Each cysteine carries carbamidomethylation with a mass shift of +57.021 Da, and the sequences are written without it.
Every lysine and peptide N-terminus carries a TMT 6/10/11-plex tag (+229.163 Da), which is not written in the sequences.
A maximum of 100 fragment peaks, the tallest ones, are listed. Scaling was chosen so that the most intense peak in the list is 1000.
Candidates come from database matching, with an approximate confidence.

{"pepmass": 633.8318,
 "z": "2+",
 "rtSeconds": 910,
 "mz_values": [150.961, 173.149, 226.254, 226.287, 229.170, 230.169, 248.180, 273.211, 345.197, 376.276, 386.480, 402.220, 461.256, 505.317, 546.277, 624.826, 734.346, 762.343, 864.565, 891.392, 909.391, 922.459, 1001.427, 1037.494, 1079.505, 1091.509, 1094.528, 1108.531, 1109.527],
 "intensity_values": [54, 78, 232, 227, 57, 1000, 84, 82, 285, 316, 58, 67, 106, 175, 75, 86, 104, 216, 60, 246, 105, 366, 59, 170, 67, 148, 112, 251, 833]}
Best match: DGSGSEEK
P(correct): 0.98
Next best: nothing close
Monoisotopic mass: 1265.6505 Da; Matched intensity: 51%; Cleavages seen: 5 of 7; Protein's organism: Homo sapiens; Order not shown by the fragments: S3-G4, S5-E6
Peak assignments:
376.276  y1+
505.317  y2+
922.459  y7+
345.197  b1+
402.220  b2+
546.277  b4+
762.343  b6+
891.392  b7+
461.256  a3+
624.826  prec-H2O++
230.169  whole tag

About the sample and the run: The sample originates from Homo sapiens. The sample: strain: SaOS-2; material: osteosarcoma cells; tmt mix: MST4 overexpression and empty vector control, three replicates each. Digestion enzyme: trypsin. Acquired on Orbitrap Fusion with HCD.